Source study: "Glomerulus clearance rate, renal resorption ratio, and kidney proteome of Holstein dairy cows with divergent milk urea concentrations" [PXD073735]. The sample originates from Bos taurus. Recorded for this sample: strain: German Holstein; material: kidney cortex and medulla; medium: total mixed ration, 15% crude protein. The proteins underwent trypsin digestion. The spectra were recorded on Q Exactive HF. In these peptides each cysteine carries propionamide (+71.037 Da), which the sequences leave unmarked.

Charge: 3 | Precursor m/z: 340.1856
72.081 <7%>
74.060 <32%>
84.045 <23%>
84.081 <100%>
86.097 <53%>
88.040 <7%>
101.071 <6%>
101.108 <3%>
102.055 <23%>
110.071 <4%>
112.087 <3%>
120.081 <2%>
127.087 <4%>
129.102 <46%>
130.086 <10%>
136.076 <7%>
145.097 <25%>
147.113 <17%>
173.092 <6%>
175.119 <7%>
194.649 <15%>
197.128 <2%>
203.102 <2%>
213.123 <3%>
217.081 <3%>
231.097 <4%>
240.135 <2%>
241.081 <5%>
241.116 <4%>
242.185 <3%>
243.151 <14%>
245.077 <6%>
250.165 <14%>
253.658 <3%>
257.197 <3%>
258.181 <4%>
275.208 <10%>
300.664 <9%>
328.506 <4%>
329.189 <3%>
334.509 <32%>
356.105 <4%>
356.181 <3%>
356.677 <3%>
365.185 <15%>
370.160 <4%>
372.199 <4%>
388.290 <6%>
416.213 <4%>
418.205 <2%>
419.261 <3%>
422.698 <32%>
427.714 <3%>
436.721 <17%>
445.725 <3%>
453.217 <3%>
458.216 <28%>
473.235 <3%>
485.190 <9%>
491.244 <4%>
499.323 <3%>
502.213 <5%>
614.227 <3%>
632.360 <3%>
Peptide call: KEEDELKK
Chance of being right: 0.99
Modifications: none; Intensity explained: 66%; Residues whose order the peaks leave open: none
Ions assigned: y(1) = 147.113, y(1)^2 = 74.060, y(2) = 275.208, y(3) = 388.290, y(3)^2 = 194.649, y(5) = 632.360, y(7)^2 = 445.725, b(4) = 502.213, b(7)^2 = 436.721, y(1)-18 = 129.102, y(1)-17 = 130.086, y(2)-18 = 257.197, y(2)-17 = 258.181, y(4)-18 = 499.323, y(4)-18^2 = 250.165, y(6)-18^2 = 372.199, b(2)-18 = 240.135, b(2)-17 = 241.116, b(3)-17 = 370.160, b(4)-17 = 485.190, b(5)-17 = 614.227, b(7)-18^2 = 427.714, a(1) = 101.108, precursor-17^3 = 334.509, immonium E-18 = 84.045, immonium K-17 = 84.081, immonium L/I = 86.097, immonium D = 88.040, immonium E = 102.055